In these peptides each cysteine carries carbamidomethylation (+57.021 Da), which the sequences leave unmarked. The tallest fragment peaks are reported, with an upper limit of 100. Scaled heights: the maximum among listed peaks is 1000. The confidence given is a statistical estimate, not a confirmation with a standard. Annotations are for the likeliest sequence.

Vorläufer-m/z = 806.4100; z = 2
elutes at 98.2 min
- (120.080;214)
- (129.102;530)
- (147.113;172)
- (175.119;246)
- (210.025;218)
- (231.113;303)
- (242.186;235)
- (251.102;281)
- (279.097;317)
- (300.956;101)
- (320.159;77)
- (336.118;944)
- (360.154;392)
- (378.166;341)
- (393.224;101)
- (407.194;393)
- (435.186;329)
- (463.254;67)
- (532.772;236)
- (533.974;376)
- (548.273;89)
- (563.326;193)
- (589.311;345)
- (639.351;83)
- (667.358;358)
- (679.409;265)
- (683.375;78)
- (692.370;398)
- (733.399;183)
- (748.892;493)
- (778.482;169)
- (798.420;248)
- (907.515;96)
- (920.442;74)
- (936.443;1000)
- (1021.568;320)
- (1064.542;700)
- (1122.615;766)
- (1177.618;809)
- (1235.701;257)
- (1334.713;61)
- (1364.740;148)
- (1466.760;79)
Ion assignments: 120.080 -> imm F | 175.119 -> y1 | 242.186 -> int(LK) | 251.102 -> a2 | 279.097 -> b2 | 320.159 -> int(YGV) | 336.118 -> b3 | 393.224 -> y3 | 407.194 -> a4 | 435.186 -> b4 | 532.772 -> y9²⁺ | 548.273 -> b5 | 563.326 -> y5 | 589.311 -> y10²⁺ | 667.358 -> y12²⁺ | 692.370 -> y6 | 748.892 -> y13²⁺ | 920.442 -> b8 | 936.443 -> y8 | 1064.542 -> y9 | 1177.618 -> y10
Peptide: DYGVLKEDEGIAFR
Match confidence: 0.90
Mods: none | Monoisotopic mass: 1610.7940 Da | Explained intensity: 60% | Backbone bonds with an ion: 10 of 13 | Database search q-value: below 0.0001 | Protein: Peroxiredoxin prdx-2 (prdx-2, A0A0K3AUJ9) | Location: 118-131 | Protein's organism: Caenorhabditis elegans | Order taken from the database: E7-D8, G10-I11, A12-F13

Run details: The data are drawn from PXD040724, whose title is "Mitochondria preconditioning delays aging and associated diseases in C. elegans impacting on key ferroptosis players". Sample organism: Caenorhabditis elegans. Sample details: material: whole worms; extract: tryptic digest of worm lysate. Enzyme: trypsin. Source instrument: Q Exactive.